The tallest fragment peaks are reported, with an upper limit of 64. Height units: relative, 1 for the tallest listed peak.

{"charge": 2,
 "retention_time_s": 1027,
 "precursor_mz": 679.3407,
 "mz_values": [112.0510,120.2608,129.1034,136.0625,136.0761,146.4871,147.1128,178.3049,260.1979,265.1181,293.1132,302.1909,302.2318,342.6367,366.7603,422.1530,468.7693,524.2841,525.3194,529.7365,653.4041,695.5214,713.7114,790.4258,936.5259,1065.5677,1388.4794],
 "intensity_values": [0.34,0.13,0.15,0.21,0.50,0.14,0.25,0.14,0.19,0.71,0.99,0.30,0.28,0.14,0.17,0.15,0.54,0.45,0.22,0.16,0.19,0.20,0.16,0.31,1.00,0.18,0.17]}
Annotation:
  147.11 y1
  260.20 y2
  525.32 y4
  653.40 y5
  936.53 y8
  468.77 y8^2+
  1065.57 y9
  293.11 b2
  422.15 b3
  129.10 y1-H2O
  524.28 y9-H2O^2+
  265.12 a2
  136.08 Imm-Y
Top candidate: YEEPGEKHQIK (confidence 0.99)
PTMs: none | Molecular formula: C60H92N16O20 | Calculated monoisotopic mass: 1356.6674 Da | Mass error: -0.4 ppm | Cleavages seen: 6 of 10 | Order taken from the database: Y1-E2, P4-E6, H8-Q9

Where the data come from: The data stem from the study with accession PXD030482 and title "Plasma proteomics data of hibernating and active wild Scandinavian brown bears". Organism: Ursus arctos arctos. Conditions of this sample: material: blood plasma (EDTA); extract: 50K MWCO filter permeate. The protease here was trypsin. MS instrument: Q Exactive HF | fragmentation: HCD.